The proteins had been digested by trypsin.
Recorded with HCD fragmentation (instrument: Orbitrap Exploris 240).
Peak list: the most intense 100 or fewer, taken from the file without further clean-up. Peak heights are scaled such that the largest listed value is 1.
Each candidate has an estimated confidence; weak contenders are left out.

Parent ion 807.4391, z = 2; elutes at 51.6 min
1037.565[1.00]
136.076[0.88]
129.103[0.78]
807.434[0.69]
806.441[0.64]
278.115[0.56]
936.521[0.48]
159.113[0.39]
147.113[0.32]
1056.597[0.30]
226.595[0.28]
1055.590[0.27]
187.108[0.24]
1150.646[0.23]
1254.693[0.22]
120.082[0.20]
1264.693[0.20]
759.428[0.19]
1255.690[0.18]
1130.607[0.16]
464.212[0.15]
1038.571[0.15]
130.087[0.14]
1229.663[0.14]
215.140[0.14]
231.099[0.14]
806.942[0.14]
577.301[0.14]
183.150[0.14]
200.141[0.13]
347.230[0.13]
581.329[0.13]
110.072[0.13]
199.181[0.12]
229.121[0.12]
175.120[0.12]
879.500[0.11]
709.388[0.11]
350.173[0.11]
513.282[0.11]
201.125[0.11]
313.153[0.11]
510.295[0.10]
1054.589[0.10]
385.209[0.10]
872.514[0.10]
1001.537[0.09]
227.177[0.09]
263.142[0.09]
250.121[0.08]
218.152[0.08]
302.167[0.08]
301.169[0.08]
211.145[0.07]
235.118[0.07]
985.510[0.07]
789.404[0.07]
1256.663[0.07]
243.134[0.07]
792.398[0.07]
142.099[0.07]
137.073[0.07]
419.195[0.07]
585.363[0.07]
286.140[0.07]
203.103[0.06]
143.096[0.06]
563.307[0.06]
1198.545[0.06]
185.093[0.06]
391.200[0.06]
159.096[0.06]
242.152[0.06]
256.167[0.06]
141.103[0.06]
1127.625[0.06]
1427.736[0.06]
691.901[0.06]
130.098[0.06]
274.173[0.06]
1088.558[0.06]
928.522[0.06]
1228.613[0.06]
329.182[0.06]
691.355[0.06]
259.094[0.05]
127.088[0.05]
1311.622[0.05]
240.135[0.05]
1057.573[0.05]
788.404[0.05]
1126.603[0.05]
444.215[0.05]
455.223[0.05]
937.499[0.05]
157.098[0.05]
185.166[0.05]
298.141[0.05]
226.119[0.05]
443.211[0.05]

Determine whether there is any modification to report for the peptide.
No, none.

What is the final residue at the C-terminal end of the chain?
Lysine (K)

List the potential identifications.
SVYNITGGIQAYSLK - 99%

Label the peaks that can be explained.
- 129.10: y(1)-18
- 130.09: y(1)-17
- 136.08: immonium Y
- 147.11: y(1)
- 159.11: a(2)
- 187.11: b(2)
- 329.18: internal NIT
- 347.23: y(3)
- 350.17: b(3)
- 391.20: internal YNI
- 464.21: b(4)
- 510.30: y(4)
- 577.30: b(5)
- 581.33: y(5)
- 709.39: y(6)
- 792.40: b(8)
- 807.43: prec(2+)
- 879.50: y(8)
- 936.52: y(9)
- 1037.57: y(10)
- 1038.57: y(10) isotope
- 1150.65: y(11)
- 1264.69: y(12)
- 1427.74: y(13)
Likely interfering peptide: VGVEVEELPVSESLK (2+), giving b(2) 157.10, b(3) 256.17, b(4) 385.21, y(5) 563.31, y(7) 759.43, y(8) 872.51, y(11) 1229.66